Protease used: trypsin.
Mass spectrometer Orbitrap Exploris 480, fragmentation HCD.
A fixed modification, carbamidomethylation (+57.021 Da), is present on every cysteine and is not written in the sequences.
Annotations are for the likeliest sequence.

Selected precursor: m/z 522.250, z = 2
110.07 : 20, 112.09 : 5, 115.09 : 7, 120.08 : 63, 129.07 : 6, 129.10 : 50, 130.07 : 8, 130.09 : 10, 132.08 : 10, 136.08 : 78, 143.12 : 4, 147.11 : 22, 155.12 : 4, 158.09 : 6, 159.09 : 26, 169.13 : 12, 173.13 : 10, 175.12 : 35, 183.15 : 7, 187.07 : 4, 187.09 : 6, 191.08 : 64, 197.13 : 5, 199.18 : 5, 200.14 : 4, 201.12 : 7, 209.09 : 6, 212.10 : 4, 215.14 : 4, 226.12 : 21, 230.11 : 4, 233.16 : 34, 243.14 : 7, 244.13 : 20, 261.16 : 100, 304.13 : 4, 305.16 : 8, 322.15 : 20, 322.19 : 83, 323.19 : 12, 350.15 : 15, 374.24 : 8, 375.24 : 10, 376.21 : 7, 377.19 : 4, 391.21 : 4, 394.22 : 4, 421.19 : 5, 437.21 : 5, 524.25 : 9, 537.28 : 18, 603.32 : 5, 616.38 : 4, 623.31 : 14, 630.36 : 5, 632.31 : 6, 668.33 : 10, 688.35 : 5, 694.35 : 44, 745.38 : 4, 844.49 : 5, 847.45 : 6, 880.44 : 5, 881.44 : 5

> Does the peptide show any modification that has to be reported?
Yes. Modification(s): deamidation on N6.

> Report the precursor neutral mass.
Applying (m/z − 1.00728) × 2 yields 1042.485 Da.

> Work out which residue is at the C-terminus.
R, that is, arginine.

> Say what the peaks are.
- immonium R-17, 112.09
- immonium F, 120.08
- immonium Y, 136.08
- y1-17, 158.09
- immonium W, 159.09
- y1, 175.12
- y2-17, 305.16
- a2, 322.15
- y2, 322.19
- b2, 350.15
- b3, 421.19
- y3, 437.21
- y4, 524.25
- y5, 623.31
- y6, 694.35
- y7, 880.44
- y7 isotope, 881.44

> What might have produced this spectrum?
YWAVSN[Deamidated]FR
Chance of being right: 99%
Alternative assignments: none

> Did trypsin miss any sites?
None present.

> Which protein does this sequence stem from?
Aldo/keto oxidoreductase, NADP-binding (mocA, Q1LAP0), residues 150 to 157.